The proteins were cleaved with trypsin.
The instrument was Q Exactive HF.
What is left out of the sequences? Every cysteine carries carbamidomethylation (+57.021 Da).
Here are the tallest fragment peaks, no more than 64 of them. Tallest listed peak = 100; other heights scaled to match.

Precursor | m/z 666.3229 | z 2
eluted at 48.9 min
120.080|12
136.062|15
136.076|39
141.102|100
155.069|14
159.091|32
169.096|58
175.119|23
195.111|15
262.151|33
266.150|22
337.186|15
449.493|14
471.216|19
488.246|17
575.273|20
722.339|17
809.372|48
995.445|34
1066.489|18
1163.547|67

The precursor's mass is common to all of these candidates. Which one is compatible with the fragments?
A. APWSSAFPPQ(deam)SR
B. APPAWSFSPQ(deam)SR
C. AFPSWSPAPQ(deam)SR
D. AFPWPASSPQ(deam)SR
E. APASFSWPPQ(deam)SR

B, peptide APPAWSFSPQ(deam)SR. Count the b and y ions that match: 5 for A, 12 for B, 3 for C, 4 for D and 5 for E.

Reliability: 95%
Peaks accounted for: 120.080 is F immonium, 141.102 is a2, 159.091 is W immonium, 169.096 is b2, 175.119 is y1, 195.111 is int. PP, 262.151 is y2, 266.150 is b3, 337.186 is b4, 471.216 is y4-17, 488.246 is y4, 575.273 is y5, 722.339 is y6, 809.372 is y7, 995.445 is y8, 1066.489 is y9, 1163.547 is y10